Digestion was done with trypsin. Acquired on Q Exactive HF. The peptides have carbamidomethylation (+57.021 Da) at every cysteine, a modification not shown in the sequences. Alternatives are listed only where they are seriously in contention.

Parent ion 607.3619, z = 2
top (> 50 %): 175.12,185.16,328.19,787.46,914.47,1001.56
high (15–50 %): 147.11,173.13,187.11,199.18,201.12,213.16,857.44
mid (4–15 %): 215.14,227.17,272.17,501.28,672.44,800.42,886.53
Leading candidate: VLDVDGKQLVK
Est. probability: 0.99
Mods: none | Share of listed intensity explained: 59%
Assigned peaks:
147.11 y(1)
185.16 a(2)
213.16 b(2)
328.19 b(3)
501.28 y(9)^2+
672.44 y(6)
787.46 y(7)
886.53 y(8)
1001.56 y(9)